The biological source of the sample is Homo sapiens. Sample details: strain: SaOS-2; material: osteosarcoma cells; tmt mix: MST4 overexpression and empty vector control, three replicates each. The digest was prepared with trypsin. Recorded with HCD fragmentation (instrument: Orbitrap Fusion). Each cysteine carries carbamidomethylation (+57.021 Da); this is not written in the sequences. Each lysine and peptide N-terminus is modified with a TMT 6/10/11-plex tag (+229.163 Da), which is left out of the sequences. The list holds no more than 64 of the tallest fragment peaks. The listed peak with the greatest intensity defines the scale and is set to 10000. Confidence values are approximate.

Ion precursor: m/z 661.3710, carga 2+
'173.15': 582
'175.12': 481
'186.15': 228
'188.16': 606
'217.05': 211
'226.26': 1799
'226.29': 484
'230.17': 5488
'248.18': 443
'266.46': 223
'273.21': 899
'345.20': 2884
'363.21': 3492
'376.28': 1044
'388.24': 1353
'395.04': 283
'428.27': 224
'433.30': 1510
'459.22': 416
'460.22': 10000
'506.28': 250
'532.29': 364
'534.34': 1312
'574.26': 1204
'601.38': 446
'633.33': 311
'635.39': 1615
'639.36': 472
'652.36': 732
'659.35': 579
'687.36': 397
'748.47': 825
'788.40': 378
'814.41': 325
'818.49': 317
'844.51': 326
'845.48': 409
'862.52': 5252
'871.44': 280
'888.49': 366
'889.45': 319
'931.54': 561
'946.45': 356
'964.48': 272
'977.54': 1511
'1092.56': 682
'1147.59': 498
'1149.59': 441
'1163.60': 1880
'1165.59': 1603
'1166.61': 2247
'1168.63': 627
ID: DN(+0.98)NLTTGK
P(correct): 0.70
Next best: DN(+0.98)NITTGK - 0.25
The sequence fits with Ile and with Leu.
Ions assigned for the leading candidate:
'173.15': 582 (?)
'175.12': 481 (?)
'186.15': 228 (?)
'188.16': 606 (?)
'217.05': 211 (?)
'226.26': 1799 (?)
'226.29': 484 (?)
'230.17': 5488 (intact tag)
'248.18': 443 (?)
'266.46': 223 (?)
'273.21': 899 (?)
'345.20': 2884 (b1)
'363.21': 3492 (?)
'376.28': 1044 (y1)
'388.24': 1353 (?)
'395.04': 283 (?)
'428.27': 224 (?)
'433.30': 1510 (y2)
'459.22': 416 (?)
'460.22': 10000 (b2)
'506.28': 250 (?)
'532.29': 364 (?)
'534.34': 1312 (y3)
'574.26': 1204 (b3)
'601.38': 446 (?)
'633.33': 311 (?)
'635.39': 1615 (y4)
'639.36': 472 (?)
'652.36': 732 (prec-H2O^2+)
'659.35': 579 (a4)
'687.36': 397 (b4)
'748.47': 825 (y5)
'788.40': 378 (b5)
'814.41': 325 (?)
'818.49': 317 (?)
'844.51': 326 (y6-H2O)
'845.48': 409 (y6-NH3)
'862.52': 5252 (y6)
'871.44': 280 (b6-H2O)
'888.49': 366 (?)
'889.45': 319 (b6)
'931.54': 561 (?)
'946.45': 356 (b7)
'964.48': 272 (?)
'977.54': 1511 (y7)
'1092.56': 682 (?)
'1147.59': 498 (?)
'1149.59': 441 (?)
'1163.60': 1880 (?)
'1165.59': 1603 (?)
'1166.61': 2247 (?)
'1168.63': 627 (?)